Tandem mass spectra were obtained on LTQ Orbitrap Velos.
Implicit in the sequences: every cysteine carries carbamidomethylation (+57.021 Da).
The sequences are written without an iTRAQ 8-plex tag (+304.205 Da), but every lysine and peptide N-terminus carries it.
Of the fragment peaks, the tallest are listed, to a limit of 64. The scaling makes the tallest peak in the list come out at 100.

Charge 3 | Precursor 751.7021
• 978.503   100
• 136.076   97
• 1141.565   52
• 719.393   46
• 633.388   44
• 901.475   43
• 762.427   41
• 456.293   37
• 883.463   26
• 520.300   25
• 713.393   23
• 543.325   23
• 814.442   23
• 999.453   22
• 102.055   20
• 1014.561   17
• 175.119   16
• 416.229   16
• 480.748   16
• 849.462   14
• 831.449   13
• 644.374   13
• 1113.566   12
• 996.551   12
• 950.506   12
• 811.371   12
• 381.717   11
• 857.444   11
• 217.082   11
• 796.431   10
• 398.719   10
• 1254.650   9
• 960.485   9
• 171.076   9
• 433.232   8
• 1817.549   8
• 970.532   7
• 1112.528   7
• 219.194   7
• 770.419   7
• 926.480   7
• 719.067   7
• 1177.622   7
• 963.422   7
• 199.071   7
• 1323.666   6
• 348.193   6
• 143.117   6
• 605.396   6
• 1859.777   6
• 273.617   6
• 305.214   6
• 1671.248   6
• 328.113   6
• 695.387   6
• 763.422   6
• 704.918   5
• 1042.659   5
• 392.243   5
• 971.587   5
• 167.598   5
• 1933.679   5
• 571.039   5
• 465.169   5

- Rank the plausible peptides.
  - SAGIESEYLSTS(+79.97)TSPALR (0.95)

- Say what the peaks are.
  imm(E) = 102.055, imm(Y) = 136.076, y1 = 175.119, int. ES-H2O = 199.071, int. ES = 217.082, tag ion = 305.214, b1 = 392.243, y4 = 456.293, b3 = 520.300, y5 = 543.325, a4 = 605.396, b4 = 633.388, y6 = 644.374, y7-H3PO4 = 713.393, b5 = 762.427, b5 M+1 = 763.422, y7 = 811.371, y8-H3PO4 = 814.442, b6-H2O = 831.449, b6 = 849.462, y9-H3PO4 = 901.475, a7 = 950.506, b7-H2O = 960.485, b7 = 978.503, y9 = 999.453, y10-H3PO4 = 1014.561, y10 = 1112.528, a8 = 1113.566, b8 = 1141.565, y11-H3PO4 = 1177.622, b9 = 1254.650, b10-H2O = 1323.666

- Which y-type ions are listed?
  y1, y4, y5, y6, y7, y9 and y10.

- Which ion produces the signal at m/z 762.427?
  m/z 762.427 corresponds to b5, i.e. the first 5 residues (SAGIE), charge 1+.

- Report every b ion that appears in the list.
  b1, b3, b4, b5, b6, b7, b8 and b9.

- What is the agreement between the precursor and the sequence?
  The m/z should be 751.7033 in theory, so the error is -1.6 ppm.